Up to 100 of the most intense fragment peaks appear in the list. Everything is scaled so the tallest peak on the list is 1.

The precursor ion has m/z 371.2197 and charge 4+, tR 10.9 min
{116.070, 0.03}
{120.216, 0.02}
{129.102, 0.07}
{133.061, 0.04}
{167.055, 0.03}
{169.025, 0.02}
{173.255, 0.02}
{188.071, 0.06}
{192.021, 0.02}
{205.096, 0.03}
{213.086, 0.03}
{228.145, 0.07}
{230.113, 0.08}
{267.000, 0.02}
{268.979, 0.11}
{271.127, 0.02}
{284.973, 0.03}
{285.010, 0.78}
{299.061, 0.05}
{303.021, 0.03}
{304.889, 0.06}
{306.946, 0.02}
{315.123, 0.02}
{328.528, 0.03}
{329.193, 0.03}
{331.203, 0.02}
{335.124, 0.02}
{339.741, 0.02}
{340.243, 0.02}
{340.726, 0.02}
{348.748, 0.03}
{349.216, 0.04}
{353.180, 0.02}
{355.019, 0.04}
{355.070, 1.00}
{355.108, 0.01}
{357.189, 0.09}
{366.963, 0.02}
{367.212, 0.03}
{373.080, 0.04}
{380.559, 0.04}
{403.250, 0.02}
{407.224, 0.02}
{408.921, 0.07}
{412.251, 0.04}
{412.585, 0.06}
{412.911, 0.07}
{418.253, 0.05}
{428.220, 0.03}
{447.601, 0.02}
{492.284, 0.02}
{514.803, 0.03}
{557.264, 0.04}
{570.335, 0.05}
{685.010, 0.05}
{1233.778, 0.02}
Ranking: {"RAEAEKRGIKLPN": "99%"}
PTMs: none
Elemental formula: C63H112N22O19
Theoretical neutral mass: 1480.8474 Da
Share of listed intensity explained: 16%
Backbone bonds with an ion: 7 of 12
Source protein: Uncharacterized protein (HERILL_LOCUS14387, A0A7R8V3I0)
Position in protein: 116-128
Neutral mass: 1480.850 Da
Order taken from the database: R1-A2, K6-K10
Peak labels: y1 +N (133.061), y2 +P (230.113), b2 +RA (228.145), b3 +E (357.189), b4 +A (428.220), b5 +E (557.264), b10^2+ (570.335), b10^3+ (380.559), b11^3+ +L (418.253), y2-NH3 (213.086), a3 (329.193), precursor-NH3^4+ (366.963), precursor-NH3^4+ isotope (367.212)

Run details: The sample was obtained from Hermetia illucens. Experimental condition: material: whole larvae; time: fifth-instar larvae, 24 h after challenge; treatment: untreated control; extract: 8 M urea lysate, ultrafiltration filtrate (peptides). There was no protease digestion in this experiment. Fragmentation was carried out by HCD, with Q Exactive HF-X as the instrument.